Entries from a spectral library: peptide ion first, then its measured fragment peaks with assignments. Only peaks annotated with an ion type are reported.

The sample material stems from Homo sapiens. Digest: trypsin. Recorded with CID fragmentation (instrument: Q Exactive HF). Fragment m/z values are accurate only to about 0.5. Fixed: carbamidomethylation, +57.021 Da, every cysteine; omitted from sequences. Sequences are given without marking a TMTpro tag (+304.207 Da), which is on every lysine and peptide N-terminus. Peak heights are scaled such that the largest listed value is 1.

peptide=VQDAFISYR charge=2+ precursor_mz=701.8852
376.27 0.10 = a1
404.29 0.20 = b1
408.14 0.04 = y3-NH3
425.26 0.09 = y3
532.35 0.07 = b2
538.38 0.05 = y4
647.40 0.80 = b3
648.39 0.14 = b3+i
693.07 0.47 = p-H2O^2
718.44 0.12 = b4
756.39 1.00 = y6
757.33 0.16 = y6+i
865.42 0.24 = b5
866.39 0.04 = b5+i
871.46 0.10 = y7
872.55 0.04 = y7+i
961.47 0.04 = b6-NH3
978.52 0.19 = b6
979.52 0.04 = b6+i
982.46 0.04 = y8-NH3
999.48 0.33 = y8
1000.48 0.08 = y8+i
1047.56 0.06 = b7-H2O
1065.62 0.05 = b7
1210.62 0.06 = b8-H2O
1228.61 0.05 = b8
Confidence in the match: 99%